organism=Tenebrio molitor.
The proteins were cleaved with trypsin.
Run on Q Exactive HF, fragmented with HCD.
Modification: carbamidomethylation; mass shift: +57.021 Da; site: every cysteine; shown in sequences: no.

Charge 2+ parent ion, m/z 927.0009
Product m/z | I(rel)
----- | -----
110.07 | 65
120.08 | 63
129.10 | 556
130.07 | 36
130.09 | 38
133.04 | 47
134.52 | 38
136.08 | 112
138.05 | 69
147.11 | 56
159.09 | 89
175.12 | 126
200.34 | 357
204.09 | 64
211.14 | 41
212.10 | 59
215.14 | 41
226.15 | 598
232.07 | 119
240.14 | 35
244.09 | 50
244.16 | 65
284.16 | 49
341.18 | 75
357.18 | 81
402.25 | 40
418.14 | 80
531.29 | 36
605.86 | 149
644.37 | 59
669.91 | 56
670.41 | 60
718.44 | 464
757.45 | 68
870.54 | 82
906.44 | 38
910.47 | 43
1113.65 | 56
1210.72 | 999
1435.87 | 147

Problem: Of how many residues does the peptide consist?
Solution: 17 residues long.

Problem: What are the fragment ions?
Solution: 175.12 y1+ | 402.25 y3+ | 531.29 y4+ | 644.37 y5+ | 757.45 y6+ | 870.54 y7+ | 1113.65 y10+ | 1210.72 y11+ | 605.86 y11++ | 669.91 y12++ | 1435.87 y13+ | 718.44 y13++ | 232.07 b2+ | 418.14 b4+ | 226.15 int. PK | 244.09 int. EN | 341.18 int. DPK | 357.18 int. LEN | 133.04 immonium C(cam) | 670.41 y12++ 13C

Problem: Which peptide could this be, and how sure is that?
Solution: ACADPKPGSVILLENLR - firm, 99%

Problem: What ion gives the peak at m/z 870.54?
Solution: The identity of the m/z 870.54 peak is y7+: the last 7 residues (ILLENLR), charge 1+.